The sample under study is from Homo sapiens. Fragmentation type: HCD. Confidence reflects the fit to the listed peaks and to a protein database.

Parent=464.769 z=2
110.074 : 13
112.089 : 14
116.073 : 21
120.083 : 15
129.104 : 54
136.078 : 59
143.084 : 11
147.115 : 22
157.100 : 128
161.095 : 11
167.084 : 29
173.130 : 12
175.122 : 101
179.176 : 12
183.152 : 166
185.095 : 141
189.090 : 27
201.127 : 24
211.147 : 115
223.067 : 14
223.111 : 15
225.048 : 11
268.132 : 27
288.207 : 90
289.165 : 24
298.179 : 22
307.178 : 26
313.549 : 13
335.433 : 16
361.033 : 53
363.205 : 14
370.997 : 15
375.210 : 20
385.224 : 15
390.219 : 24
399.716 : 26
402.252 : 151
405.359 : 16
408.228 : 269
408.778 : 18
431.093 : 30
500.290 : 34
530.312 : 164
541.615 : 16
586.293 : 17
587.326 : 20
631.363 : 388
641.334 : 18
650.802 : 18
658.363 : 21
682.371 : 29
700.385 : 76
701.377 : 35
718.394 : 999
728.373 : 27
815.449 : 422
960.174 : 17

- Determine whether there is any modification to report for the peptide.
  None to report.

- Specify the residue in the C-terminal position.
  Arginine, symbol R.

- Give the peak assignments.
  112.089 [immonium R-NH3], 157.100 [internal PS-CO], 161.095 [internal ST-CO], 167.084 [internal PS-H2O], 175.122 [y1], 183.152 [a2], 185.095 [internal PS], 189.090 [internal ST], 211.147 [b2], 289.165 [y2], 298.179 [b3], 307.178 [y5-H2O(2+)], 385.224 [y3-NH3], 399.716 [y7-NH3(2+)], 402.252 [y3], 408.228 [y7(2+)], 530.312 [y4], 631.363 [y5], 641.334 [internal PSTQLN], 700.385 [y6-H2O], 718.394 [y6], 815.449 [y7]

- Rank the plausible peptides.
  LPSTQLNR [0.99]

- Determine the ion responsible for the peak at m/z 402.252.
  That's y3 at m/z 402.252, in other words the last 3 residues (LNR), charge 1+.

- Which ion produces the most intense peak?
  That peak, m/z 718.394, is y6: the last 6 residues (STQLNR), charge 1+.